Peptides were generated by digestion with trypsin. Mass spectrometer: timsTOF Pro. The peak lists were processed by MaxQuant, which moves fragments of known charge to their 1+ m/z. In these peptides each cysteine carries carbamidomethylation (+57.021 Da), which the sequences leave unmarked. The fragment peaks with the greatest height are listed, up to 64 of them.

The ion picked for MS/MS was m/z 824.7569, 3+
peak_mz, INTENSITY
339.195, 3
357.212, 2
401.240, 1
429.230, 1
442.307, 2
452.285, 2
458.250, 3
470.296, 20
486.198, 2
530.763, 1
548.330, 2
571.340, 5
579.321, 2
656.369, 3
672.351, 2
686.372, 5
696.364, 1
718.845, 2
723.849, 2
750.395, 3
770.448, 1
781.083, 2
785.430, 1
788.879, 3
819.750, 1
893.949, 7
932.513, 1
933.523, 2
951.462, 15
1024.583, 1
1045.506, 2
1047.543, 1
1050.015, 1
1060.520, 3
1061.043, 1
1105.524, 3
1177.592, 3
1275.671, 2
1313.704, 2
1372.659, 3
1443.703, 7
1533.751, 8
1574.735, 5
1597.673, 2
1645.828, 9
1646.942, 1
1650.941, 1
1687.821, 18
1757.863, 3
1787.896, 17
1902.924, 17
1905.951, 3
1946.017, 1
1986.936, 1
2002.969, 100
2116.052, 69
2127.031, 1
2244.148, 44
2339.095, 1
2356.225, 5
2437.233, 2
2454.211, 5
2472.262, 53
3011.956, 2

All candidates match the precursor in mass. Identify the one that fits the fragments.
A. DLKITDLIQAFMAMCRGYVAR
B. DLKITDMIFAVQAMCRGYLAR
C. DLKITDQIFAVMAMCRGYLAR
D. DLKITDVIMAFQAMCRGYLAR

D (DLKITDVIMAFQAMCRGYLAR).

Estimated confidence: firm
Fragment ions:
579.321 y5
1372.659 y11
1443.703 y12
1574.735 y13
1687.821 y14
893.949 y15²⁺
951.462 y16²⁺
2002.969 y17
2116.052 y18
2244.148 y19
357.212 b3
470.296 b4
571.340 b5
686.372 b6
785.430 b7
1050.015 y18-NH3²⁺
452.285 b4-H2O
2472.262 precursor
429.230 internal-ITDV